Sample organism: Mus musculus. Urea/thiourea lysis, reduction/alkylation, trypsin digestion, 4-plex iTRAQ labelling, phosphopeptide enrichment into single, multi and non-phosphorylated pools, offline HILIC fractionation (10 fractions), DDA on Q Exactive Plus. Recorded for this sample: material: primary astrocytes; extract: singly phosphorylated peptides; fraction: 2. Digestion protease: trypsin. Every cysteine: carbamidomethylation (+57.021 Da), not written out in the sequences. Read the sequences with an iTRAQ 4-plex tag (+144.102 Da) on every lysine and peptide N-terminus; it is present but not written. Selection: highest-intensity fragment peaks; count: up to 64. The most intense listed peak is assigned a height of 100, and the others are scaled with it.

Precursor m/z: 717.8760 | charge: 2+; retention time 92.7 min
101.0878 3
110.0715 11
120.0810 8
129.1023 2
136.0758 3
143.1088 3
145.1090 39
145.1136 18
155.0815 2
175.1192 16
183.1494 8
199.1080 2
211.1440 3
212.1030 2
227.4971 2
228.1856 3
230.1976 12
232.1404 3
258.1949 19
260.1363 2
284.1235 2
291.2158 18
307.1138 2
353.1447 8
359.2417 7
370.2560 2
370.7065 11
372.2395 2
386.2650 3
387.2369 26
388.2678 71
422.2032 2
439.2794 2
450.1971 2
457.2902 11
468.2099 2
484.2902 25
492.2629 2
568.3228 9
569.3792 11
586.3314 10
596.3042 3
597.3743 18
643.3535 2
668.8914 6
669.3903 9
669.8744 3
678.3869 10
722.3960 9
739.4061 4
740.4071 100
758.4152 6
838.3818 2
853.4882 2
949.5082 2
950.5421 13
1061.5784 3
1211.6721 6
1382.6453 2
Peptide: IEPIPGES(+79.97)PK
How sure: 0.99
Molecular formula: C56[13C]6H104N13[15N]2O21P; Theoretical neutral mass: 1433.7411 Da; Precursor error: -2.5 ppm; Bond coverage: 6 of 9; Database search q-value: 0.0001; From protein: Eukaryotic translation initiation factor 5B (Eif5b, Q05D44); Precursor neutral mass: 1433.737 Da; Order taken from the database: P5-S8
Annotation: 740.4071 [y6-H3PO4]; 388.2678 [y2]; 145.1090 [tag ion]; 387.2369 [b2]; 484.2902 [b3]; 258.1949 [b1]; 597.3743 [b4]; 291.2158 [y1]; 950.5421 [y8-H3PO4]; 230.1976 [a1]; 370.7065 [y6-H3PO4^2]; 457.2902 [y3-H3PO4]; 569.3792 [a4]; 586.3314 [y4-H3PO4]; 669.3903 [parent-H3PO4^2 iso1]; 183.1494 [int PI-CO]; 359.2417 [a2]; 668.8914 [parent-H3PO4^2]; 211.1440 [int PI]; 949.5082 [b8-H3PO4]; 370.2560 [y2-H2O]; 643.3535 [y5-H3PO4]; 853.4882 [y7-H3PO4]; 838.3818 [y6]; 284.1235 [int PGE]; 155.0815 [int PG]